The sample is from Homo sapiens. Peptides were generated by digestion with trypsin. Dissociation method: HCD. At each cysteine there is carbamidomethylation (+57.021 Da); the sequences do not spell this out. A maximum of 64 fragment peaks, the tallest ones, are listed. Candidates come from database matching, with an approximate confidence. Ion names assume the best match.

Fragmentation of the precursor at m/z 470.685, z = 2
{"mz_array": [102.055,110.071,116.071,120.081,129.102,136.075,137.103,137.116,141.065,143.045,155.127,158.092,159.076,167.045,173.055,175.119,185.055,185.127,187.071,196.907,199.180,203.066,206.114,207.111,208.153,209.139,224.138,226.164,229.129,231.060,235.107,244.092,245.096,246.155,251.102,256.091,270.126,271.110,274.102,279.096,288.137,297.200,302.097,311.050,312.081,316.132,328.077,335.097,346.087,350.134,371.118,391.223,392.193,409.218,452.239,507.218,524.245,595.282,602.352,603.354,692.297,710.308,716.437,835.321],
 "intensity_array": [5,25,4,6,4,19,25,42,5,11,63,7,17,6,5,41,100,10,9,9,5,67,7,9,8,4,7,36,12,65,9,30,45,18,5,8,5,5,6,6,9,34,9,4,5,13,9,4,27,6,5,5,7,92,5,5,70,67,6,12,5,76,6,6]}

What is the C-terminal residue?
That is arginine (R).

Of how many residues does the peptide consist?
8 residues long.

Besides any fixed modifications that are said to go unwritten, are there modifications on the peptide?
Nope.

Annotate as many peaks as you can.
175.119 y1 +R; 246.155 y2 +A; 409.218 y3 +Y; 524.245 y4 +D; 595.282 y5 +A; 710.308 y6 +D; 231.060 b2 +DD; 346.087 b3 +D; 158.092 y1-NH3; 229.129 y2-NH3; 392.193 y3-NH3; 507.218 y4-NH3; 692.297 y6-H2O; 328.077 b3-H2O; 203.066 a2; 159.076 int DA-CO; 187.071 int DA; 207.111 int YA-CO; 235.107 int YA; 251.102 int DY-CO; 279.096 int DY; 302.097 int DDA; 350.134 int ADY; 136.075 imm(Y)

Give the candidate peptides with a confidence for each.
DDDADYAR (0.99)

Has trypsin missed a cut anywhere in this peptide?
Zero missed sites.

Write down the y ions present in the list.
y1, y2, y3, y4, y5 and y6.

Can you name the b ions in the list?
b2 and b3.

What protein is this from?
DNA-directed RNA polymerase III subunit RPC1 (POLR3A, O14802), residues 1092 to 1099.